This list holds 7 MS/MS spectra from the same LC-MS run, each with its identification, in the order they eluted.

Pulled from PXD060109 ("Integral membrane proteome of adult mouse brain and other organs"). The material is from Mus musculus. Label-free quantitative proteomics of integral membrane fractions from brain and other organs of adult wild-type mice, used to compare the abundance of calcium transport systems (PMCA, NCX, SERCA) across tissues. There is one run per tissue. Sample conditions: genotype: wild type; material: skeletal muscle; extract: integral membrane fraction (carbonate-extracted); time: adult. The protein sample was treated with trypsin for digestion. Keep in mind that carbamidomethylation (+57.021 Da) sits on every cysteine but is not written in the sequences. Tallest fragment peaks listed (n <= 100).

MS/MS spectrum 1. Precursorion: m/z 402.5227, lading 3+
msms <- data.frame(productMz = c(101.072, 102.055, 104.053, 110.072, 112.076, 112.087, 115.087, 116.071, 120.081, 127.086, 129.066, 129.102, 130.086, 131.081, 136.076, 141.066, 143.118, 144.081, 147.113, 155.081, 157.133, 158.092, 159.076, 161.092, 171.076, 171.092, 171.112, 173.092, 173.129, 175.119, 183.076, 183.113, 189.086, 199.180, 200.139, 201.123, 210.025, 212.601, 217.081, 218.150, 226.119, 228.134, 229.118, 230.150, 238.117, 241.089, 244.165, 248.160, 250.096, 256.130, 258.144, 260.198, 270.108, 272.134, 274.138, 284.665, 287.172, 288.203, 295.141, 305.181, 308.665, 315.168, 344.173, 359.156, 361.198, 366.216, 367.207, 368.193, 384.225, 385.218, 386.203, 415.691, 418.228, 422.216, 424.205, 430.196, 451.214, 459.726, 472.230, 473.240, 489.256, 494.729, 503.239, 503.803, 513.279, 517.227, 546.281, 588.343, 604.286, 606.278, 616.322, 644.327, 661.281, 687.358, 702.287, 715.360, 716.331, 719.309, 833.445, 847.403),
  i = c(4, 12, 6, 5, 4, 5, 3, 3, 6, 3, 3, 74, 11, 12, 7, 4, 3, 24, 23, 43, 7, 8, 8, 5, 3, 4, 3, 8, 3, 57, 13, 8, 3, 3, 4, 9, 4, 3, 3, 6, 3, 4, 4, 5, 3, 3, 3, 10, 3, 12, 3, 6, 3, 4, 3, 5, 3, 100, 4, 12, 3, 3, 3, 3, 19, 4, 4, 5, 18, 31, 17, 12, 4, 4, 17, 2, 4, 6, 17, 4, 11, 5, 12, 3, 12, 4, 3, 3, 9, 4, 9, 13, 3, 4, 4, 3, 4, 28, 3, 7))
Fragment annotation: 175.12 y1 | 719.31 y5 | 361.20 y2 | 472.23 y3-NH3 | 424.21 y6++ | 183.08 b2-H2O | 102.06 a1 | 415.69 y6-NH3++ | 503.24 y8++ | 489.26 y3 | 604.29 y4 | 173.09 a2 | 158.09 y1-NH3 | 847.40 y6 | 459.73 y7++ | 112.09 imm. R-NH3 | 494.73 y8-NH3++ | 702.29 y5-NH3 | 101.07 imm. Q | 451.21 y7-NH3++ | 315.17 internal-AKD | 270.11 b3-H2O | 359.16 b4 | 287.17 internal-SAK | 344.17 y2-NH3 | 430.20 internal-AKDD
Putative peptide: EASAKDDQWR (very high, 99%)
Elemental formula: C50H76N16O19 | Error: -0.8 ppm | Species: Mus musculus | Observed mass: 1204.546 Da | Order not shown by the fragments: E1-A2

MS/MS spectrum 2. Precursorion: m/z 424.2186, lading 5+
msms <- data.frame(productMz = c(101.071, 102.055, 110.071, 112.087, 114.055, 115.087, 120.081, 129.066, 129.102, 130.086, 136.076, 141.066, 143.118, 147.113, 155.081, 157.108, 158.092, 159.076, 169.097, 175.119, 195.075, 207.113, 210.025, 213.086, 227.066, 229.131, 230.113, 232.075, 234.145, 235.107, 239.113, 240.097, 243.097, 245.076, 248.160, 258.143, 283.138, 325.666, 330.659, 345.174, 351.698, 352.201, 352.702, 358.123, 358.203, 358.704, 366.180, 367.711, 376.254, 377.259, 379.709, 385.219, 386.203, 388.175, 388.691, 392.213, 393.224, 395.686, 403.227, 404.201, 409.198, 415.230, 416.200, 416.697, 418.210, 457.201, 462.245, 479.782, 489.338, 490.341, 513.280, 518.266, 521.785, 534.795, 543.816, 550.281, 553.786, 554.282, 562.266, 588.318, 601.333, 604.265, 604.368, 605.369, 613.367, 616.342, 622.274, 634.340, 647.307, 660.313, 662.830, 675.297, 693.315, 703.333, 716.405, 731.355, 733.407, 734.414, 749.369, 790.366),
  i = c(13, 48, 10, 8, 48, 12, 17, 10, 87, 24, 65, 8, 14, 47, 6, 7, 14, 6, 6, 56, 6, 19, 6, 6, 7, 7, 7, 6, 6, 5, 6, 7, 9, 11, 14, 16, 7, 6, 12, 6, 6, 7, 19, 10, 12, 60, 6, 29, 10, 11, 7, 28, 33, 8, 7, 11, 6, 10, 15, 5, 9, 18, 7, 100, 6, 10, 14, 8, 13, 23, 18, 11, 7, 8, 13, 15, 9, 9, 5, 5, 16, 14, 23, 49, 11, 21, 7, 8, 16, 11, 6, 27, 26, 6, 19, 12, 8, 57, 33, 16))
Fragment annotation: 129.10 y1-H2O | 102.06 imm. E | 147.11 y1 | 386.20 y3-NH3 | 385.22 b3 | 693.32 b12-H2O++ | 130.09 y1-NH3 | 513.28 b4 | 258.14 y2-NH3 | 403.23 y3 | 101.07 imm. Q | 330.66 b5++ | 731.36 b6 | 613.37 y5 | 660.31 b5 | 112.09 imm. R-NH3 | 534.80 y9-NH3++ | 366.18 b6++
Putative peptide: IRDQM(ox)AATEQDKTPLQQK (high, 90%)
Elemental formula: C87H149N27O32S | Error: -0.8 ppm | Species: Mus musculus | Observed mass: 2116.057 Da | Order not shown by the fragments: I1-D3, A7-T13, P14-L15

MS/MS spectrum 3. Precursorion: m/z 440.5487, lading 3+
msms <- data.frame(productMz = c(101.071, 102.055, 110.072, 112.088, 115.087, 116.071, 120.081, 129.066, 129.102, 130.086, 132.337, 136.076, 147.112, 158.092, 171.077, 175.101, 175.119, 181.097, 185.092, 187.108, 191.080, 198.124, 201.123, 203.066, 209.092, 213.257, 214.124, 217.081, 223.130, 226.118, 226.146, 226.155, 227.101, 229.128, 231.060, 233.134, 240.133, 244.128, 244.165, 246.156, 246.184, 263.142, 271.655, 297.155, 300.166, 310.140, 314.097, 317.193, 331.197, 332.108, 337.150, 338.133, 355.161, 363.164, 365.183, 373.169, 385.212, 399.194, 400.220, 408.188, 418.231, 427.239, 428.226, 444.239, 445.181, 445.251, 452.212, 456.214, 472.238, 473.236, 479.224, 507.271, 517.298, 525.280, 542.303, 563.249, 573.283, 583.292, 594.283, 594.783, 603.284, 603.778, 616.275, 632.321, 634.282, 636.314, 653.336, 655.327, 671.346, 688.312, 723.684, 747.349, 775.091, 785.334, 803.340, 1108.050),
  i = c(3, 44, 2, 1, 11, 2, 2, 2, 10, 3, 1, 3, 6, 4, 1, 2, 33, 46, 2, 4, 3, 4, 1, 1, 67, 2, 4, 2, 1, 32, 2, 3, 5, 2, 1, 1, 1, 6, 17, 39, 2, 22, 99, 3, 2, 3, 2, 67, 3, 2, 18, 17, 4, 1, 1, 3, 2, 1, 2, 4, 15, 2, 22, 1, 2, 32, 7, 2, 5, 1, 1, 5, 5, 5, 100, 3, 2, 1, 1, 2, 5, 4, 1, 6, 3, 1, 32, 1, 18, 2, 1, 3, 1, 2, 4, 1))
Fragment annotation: 102.06 imm. E | 226.12 b2-H2O | 244.17 y2 | 418.23 y4 | 129.10 y1-H2O | 147.11 y1 | 244.13 b2 | 632.32 y6 | 227.10 b2-NH3 | 472.24 b4 | 517.30 y5 | 803.34 b7 | 355.16 b3-H2O | 331.20 y3 | 747.35 y7 | 130.09 y1-NH3 | 373.17 b3 | 226.16 y2-H2O | 688.31 b6 | 400.22 y4-H2O | 785.33 b7-H2O | 573.28 b5
Putative peptide: DKEVTDDVSSPK (high, 90%)
Elemental formula: C54H90N14O24 | Error: -0.7 ppm | Species: Mus musculus | Observed mass: 1318.624 Da | Order not shown by the fragments: D1-K2

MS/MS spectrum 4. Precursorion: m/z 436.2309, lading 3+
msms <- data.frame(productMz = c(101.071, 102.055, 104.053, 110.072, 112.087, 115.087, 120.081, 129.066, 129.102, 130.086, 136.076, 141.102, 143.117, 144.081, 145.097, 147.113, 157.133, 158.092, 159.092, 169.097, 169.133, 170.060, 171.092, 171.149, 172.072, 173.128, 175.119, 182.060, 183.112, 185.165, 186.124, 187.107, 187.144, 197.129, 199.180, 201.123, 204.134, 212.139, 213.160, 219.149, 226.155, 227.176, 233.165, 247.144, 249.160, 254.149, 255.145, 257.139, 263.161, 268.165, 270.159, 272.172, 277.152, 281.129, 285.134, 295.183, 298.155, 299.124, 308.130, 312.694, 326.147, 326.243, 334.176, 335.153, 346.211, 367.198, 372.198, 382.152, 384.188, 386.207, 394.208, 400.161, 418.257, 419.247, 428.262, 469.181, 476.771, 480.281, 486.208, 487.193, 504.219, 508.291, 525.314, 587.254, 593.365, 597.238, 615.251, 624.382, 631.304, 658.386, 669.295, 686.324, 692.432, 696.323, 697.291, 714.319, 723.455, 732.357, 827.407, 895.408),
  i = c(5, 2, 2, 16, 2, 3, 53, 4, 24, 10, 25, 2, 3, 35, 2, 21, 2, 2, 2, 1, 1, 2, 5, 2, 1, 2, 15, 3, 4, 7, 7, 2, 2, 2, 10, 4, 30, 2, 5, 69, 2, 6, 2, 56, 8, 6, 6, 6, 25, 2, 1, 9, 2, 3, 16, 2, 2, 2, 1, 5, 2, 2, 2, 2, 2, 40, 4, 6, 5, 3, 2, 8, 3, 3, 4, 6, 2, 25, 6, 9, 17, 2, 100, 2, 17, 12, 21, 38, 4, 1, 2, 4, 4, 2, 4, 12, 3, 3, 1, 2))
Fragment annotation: 120.08 imm. F | 367.20 y3 | 204.13 y2 | 480.28 y4 | 136.08 imm. Y | 129.10 y1-H2O | 615.25 b5 | 147.11 y1 | 593.37 y5 | 110.07 imm. H | 285.13 b2 | 597.24 b5-H2O | 714.32 b6 | 130.09 y1-NH3 | 487.19 b4 | 400.16 b3 | 186.12 y2-H2O | 469.18 b4-H2O | 382.15 b3-H2O | 257.14 a2 | 101.07 imm. Q | 692.43 y6 | 686.32 a6 | 697.29 b6-NH3 | 587.25 a5 | 187.11 y2-NH3 | 334.18 internal-IYG | 326.24 internal-VII | 299.12 b5-H2O++ | 308.13 b5++ | 827.41 b7
Putative peptide: HFDSQVIIYGK (very high, 99%)
Elemental formula: C61H91N15O17 | Error: -0.7 ppm | Species: Mus musculus | Observed mass: 1305.671 Da | Order not shown by the fragments: H1-F2

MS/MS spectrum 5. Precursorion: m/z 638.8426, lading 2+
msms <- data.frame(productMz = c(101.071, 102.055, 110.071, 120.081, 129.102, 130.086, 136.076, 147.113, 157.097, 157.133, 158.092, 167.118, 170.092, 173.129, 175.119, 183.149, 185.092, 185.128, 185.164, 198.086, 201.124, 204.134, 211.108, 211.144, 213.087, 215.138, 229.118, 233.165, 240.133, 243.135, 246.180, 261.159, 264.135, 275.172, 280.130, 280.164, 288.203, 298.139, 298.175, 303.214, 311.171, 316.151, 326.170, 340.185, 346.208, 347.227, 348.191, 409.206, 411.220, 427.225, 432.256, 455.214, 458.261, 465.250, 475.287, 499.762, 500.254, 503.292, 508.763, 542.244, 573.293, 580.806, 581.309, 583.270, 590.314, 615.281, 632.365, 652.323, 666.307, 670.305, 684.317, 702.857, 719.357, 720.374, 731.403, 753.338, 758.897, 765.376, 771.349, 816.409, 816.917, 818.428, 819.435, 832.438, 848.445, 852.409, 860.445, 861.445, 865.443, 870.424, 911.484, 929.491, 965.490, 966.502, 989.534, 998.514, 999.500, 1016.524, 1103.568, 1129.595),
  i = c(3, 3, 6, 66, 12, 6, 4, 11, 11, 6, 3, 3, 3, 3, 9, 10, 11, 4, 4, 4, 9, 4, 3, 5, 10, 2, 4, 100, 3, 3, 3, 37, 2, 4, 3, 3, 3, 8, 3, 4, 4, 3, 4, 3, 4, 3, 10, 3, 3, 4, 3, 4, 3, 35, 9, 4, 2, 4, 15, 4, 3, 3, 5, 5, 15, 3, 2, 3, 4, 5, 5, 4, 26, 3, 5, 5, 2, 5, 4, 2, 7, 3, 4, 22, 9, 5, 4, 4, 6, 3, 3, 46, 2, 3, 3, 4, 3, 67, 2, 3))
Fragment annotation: 233.17 a2 | 1016.52 y9 | 120.08 imm. F | 929.49 y8 | 261.16 b2 | 465.25 y8++ | 719.36 y6 | 832.44 y7 | 508.76 y9++ | 590.31 y5 | 129.10 y1-H2O | 185.09 internal-SP | 157.10 internal-SP-CO | 147.11 y1 | 183.15 internal-PL-CO | 348.19 b3 | 475.29 y4 | 201.12 internal-IS | 130.09 y1-NH3 | 583.27 internal-PLEDQ | 211.14 internal-PL | 684.32 internal-PLEDQT | 499.76 y9-H2O++ | 455.21 internal-PLED | 998.51 y9-H2O | 340.19 internal-PLE | 458.26 y4-NH3 | 298.18 internal-ISP | 347.23 y3 | 246.18 y2 | 911.48 y8-H2O | 102.06 imm. E | 280.16 internal-ISP-H2O | 243.14 internal-LE | 999.50 y9-NH3 | 101.07 imm. Q | 173.13 internal-IS-CO | 215.14 internal-LE-CO | 500.25 y9-NH3++
Putative peptide: FISPLEDQTVK (very high, 99%)
Elemental formula: C58H93N13O19 | Error: -0.3 ppm | Species: Mus musculus | Observed mass: 1275.671 Da | Order not shown by the fragments: F1-I2
Apparently also in the isolation window: IAPDLTAQDKEDIASVAR, charge 3, m/z 638.34; its peaks: 175.12 y1 | 185.13 b2 | 432.26 y4 | 503.29 y5 | 731.40 y7 | 860.45 y8 | 1103.57 y10

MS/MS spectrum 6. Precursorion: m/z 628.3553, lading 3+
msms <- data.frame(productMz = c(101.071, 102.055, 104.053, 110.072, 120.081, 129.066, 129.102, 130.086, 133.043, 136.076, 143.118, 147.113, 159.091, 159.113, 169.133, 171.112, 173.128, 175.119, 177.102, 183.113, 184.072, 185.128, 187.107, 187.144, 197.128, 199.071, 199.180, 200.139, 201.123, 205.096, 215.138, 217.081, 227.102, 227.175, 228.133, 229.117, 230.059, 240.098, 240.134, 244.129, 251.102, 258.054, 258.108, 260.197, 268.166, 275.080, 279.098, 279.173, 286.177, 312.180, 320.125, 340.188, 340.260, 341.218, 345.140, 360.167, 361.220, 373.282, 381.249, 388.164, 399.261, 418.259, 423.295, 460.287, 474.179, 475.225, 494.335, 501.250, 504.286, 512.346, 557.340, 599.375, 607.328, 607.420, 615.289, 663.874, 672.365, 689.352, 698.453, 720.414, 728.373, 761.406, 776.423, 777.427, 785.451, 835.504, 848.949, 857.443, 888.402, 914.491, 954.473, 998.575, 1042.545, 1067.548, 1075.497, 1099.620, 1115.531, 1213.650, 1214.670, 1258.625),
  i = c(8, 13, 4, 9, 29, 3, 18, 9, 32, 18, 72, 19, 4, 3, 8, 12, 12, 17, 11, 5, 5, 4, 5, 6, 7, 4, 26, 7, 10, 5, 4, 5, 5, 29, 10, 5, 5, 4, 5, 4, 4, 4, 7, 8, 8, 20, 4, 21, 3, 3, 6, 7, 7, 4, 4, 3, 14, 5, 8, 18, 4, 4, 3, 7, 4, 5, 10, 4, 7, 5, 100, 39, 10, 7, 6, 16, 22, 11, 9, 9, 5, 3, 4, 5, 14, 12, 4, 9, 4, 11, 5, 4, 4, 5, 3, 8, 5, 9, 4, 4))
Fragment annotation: 557.34 y5 | 227.18 b2 | 199.18 a2 | 672.37 y6 | 279.17 y5++ | 175.12 y1 | 361.22 y3 | 785.45 y7 | 102.06 imm. E | 914.49 y8 | 494.34 b5-H2O | 268.17 internal-LAT-H2O | 101.07 imm. Q | 460.29 y4 | 340.26 b3 | 607.42 b6-H2O | 728.37 y13-NH3++ | 512.35 b5 | 1258.63 y11 | 1042.55 y9 | 345.14 internal-SEQ | 399.26 internal-LLAT | 286.18 internal-LAT
Putative peptide: LLLATISEQELDPVSVR (very high, 99%)
Elemental formula: C83H143N21O28 | Error: +1.6 ppm | Species: Mus musculus | Observed mass: 1882.044 Da | Order not shown by the fragments: A4-T5, S7-E8, S15-V16
Apparently also in the isolation window: GICNLLNTYHVPELIK, charge 3, m/z 628.67; its peaks: 147.11 y1 | 171.11 b2 | 260.20 y2 | 373.28 y3 | 599.38 y5 | 835.50 y7 | 1099.62 y9 | 1213.65 y10

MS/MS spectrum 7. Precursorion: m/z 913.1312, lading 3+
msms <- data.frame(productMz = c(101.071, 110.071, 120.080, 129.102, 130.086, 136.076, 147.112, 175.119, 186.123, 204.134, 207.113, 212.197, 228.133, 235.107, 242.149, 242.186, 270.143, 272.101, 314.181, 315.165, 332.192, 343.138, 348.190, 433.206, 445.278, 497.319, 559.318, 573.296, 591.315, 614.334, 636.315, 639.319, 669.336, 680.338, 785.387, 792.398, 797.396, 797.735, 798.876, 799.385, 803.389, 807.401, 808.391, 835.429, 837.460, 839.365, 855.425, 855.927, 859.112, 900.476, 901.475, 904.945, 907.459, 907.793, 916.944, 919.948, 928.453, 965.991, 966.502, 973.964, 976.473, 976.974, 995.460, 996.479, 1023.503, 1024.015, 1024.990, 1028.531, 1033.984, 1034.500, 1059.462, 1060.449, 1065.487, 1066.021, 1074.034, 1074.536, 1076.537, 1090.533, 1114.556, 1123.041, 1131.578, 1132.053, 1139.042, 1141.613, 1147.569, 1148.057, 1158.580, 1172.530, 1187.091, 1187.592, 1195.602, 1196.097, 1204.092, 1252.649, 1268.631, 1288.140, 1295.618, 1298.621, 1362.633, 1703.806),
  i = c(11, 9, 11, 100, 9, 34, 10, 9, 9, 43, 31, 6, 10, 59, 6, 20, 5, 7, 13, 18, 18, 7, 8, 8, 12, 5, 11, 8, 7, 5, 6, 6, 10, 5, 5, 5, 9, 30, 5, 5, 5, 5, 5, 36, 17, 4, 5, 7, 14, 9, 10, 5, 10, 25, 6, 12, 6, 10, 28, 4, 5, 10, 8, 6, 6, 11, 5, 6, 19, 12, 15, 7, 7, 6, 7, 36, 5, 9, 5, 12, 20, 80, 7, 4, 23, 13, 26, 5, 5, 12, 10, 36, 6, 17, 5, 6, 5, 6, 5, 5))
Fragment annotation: 129.10 y1-H2O | 235.11 b2 | 204.13 y2 | 136.08 imm. Y | 207.11 a2 | 907.79 parent-NH3+++ isotope | 315.17 y3-NH3 | 332.19 y3 | 314.18 y3-H2O | 1187.59 y20-NH3++ isotope | 445.28 y4 | 1123.04 y19-NH3++ | 559.32 y5 | 120.08 imm. F | 101.07 imm. Q | 901.48 y15++ | 1195.60 y20++ | 147.11 y1 | 965.99 y16++ | 907.46 parent-NH3+++ | 976.97 b16++ isotope | 186.12 y2-H2O | 130.09 y1-NH3 | 797.40 y20+++ | 900.48 y8 | 573.30 b5-H2O | 348.19 b3 | 591.32 b5 | 1074.03 y18++ | 1065.49 b9 | 855.93 b14++ isotope | 1023.50 y17++ | 1028.53 y9 | 976.47 b16++ | 807.40 b7 | 855.43 b14++ | 1187.09 y20-NH3++ | 798.88 b13++ | 1024.99 b17-NH3++ | 1141.61 y10
Putative peptide: YALKDTDEEVREFLQNNLNLQGK (very high, 99%)
Elemental formula: C119H189N33O41 | Error: -0.0 ppm | Species: Mus musculus | Observed mass: 2736.372 Da | Order not shown by the fragments: Y1-A2, K4-D5, V10-F13, N17-L18